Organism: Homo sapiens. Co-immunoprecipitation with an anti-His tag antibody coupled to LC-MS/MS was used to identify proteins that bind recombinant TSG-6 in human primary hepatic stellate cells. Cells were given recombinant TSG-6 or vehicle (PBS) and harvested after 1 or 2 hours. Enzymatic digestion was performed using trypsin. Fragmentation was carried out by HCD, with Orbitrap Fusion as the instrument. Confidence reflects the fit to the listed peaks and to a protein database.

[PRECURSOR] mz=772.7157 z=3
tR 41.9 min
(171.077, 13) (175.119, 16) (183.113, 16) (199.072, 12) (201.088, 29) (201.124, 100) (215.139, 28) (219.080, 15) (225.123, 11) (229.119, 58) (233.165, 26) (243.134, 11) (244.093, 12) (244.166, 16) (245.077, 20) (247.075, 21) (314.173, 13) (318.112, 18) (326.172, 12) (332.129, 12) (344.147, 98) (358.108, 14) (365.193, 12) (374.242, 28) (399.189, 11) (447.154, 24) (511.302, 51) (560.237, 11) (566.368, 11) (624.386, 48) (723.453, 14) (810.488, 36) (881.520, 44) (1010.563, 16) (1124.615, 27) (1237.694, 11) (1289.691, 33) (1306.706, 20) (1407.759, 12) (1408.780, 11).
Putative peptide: VEDM[Oxidation]AELTC[Propionamide]LNEASVLHNLK
Estimated confidence: 99%
Alternative assignments: none found
PTMs: oxidation on M4 and propionamide on C9; Monoisotopic mass: 2315.1137 Da; Matched intensity: 69%; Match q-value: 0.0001; Order taken from the database: V1-E2, M4-C9, N18-K20
Interpreted peaks:
a2	201.124
b3	344.147
b2	229.119
y4	511.302
y5	624.386
y8	881.520
y7	810.488
internal AE	201.088
y3	374.242
internal LT	215.139
y10	1124.615
internal ED	245.077
y9	1010.563
internal M[Oxidation]A	219.080
y6	723.453
internal AEL	314.173
internal LHN	365.193
internal NE	244.093
y11	1237.694
internal EL	243.134
internal EL-H2O	225.123